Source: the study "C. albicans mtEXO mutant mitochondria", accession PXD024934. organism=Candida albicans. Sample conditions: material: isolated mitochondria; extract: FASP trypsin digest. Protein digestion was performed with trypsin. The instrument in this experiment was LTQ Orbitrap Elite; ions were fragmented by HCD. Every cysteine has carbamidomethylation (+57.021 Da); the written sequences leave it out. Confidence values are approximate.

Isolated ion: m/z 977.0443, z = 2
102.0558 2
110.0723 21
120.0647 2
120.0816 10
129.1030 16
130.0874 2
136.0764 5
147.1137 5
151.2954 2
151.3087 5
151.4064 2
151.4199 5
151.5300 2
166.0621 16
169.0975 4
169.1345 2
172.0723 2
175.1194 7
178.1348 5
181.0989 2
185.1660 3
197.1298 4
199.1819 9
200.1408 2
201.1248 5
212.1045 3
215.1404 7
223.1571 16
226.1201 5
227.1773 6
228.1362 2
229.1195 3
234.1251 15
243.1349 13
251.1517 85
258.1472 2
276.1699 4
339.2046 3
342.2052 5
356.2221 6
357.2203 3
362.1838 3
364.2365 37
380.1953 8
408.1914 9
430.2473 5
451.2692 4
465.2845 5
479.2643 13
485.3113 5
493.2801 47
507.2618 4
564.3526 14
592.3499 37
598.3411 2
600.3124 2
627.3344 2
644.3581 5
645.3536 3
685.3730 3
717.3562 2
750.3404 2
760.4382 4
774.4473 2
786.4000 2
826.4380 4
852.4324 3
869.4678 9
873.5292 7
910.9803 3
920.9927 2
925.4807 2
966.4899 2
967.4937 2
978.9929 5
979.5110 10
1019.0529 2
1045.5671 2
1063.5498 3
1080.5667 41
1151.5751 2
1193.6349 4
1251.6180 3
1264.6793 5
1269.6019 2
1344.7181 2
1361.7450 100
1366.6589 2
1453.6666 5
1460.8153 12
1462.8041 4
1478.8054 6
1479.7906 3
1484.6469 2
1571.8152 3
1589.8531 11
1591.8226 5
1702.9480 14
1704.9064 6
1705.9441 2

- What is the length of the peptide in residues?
  The peptide has 17 residues.

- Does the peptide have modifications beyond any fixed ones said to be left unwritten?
  None.

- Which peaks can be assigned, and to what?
  imm. E (102.0558), imm. H (110.0723), internal PA (169.0975), internal VP-CO (169.1345), y1 (175.1194), internal VP (197.1298), internal EV-CO (201.1248), internal PN (212.1045), internal LE-CO (215.1404), a2 (223.1571), internal PQ (226.1201), internal EV (229.1195), internal LE (243.1349), b2 (251.1517), internal LEV (342.2052), internal HLE-H2O (362.1838), b3 (364.2365), internal HLE (380.1953), a4 (465.2845), internal HLEV (479.2643), b4 (493.2801), a5 (564.3526), b5 (592.3499), y5-NH3 (627.3344), y5 (644.3581), b7 (760.4382), y7 (869.4678), b8 (873.5292), y8-NH3 (966.4899), y8-NH3 M+1 (967.4937), y9-NH3 (1063.5498), y9 (1080.5667), y11 (1264.6793), y12-NH3 (1344.7181), y12 (1361.7450), y13 (1460.8153), y14 (1589.8531), y15 (1702.9480)

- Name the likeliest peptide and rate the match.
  {"LHLEVPALPNPQPVCIR": "99%"}

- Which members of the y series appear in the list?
  y1, y5, y7, y9, y11, y12, y13, y14 and y15.